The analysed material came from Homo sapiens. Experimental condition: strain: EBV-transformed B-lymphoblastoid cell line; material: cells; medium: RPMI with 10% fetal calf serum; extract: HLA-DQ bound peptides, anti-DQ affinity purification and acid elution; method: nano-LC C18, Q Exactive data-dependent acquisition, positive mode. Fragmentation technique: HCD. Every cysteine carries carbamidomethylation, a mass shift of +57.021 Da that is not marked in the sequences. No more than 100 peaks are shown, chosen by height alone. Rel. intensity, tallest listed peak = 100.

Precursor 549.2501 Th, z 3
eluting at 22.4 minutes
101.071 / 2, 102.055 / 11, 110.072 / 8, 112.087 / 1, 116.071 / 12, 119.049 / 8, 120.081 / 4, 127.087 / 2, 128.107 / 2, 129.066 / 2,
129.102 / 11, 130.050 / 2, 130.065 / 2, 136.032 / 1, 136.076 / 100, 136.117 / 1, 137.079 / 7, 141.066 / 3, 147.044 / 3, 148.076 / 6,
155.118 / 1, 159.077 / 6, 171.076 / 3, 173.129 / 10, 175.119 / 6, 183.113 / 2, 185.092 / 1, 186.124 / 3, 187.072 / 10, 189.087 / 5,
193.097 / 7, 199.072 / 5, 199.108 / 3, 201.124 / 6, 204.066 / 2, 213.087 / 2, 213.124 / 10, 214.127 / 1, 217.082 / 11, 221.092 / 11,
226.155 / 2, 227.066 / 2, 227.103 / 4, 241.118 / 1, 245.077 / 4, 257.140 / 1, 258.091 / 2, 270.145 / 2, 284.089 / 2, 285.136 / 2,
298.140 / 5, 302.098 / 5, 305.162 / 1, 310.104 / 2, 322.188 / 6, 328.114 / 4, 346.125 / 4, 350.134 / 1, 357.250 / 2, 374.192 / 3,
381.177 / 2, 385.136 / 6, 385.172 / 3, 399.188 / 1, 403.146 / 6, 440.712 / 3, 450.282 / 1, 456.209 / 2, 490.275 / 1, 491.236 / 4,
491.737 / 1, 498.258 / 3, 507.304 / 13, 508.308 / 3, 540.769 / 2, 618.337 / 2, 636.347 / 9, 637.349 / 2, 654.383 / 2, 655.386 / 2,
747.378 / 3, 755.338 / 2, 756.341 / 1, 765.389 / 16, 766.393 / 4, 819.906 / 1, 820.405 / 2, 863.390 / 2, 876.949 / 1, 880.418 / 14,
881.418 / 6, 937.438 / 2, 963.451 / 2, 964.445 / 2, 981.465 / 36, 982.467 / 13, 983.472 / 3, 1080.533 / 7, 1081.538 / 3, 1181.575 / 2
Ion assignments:
| m/z | ion |
|---|---|
| 102.055 | immonium E |
| 112.087 | immonium R-NH3 |
| 120.081 | immonium F |
| 136.076 | immonium Y |
| 137.079 | immonium Y M+1 |
| 159.077 | internal GE-CO |
| 173.129 | internal TV-CO |
| 175.119 | y1 |
| 183.113 | internal TV-H2O |
| 186.124 | internal GK |
| 187.072 | internal GE |
| 189.087 | internal DT-CO |
| 193.097 | a2 |
| 199.072 | internal DT-H2O |
| 201.124 | internal TV |
| 217.082 | internal DT |
| 221.092 | b2 |
| 227.066 | internal ED-H2O |
| 245.077 | internal ED |
| 284.089 | internal GED-H2O |
| 302.098 | internal GED |
| 305.162 | y2-NH3 |
| 322.188 | y2 |
| 328.114 | internal EDT-H2O |
| 346.125 | internal EDT |
| 350.134 | b3 |
| 374.192 | y6-H2O 2+ |
| 403.146 | internal GEDT |
| 440.712 | y7 2+ |
| 450.282 | y3 |
| 490.275 | y4-NH3 |
| 491.236 | y8 2+ |
| 491.737 | y8 2+ M+1 |
| 507.304 | y4 |
| 508.308 | y4 M+1 |
| 540.769 | y9 2+ |
| 618.337 | y5-H2O |
| 636.347 | y5 |
| 637.349 | y5 M+1 |
| 747.378 | y6-H2O |
| 765.389 | y6 |
| 766.393 | y6 M+1 |
| 863.390 | y7-NH3 |
| 880.418 | y7 |
| 881.418 | y7 M+1 |
| 963.451 | y8-H2O |
| 981.465 | y8 |
| 982.467 | y8 M+1 |
| 983.472 | y8 M+2 |
| 1080.533 | y9 |
| 1081.538 | y9 M+1 |
| 1181.575 | y10 |
Top hit: YGEDTVTDEEGKFR (prob. 99%)
Chemical formula: C70H104N18O28
Calculated mass: 1644.7267 Da
Precursor error: +1.0 ppm
Order not shown by the fragments: Y1-G2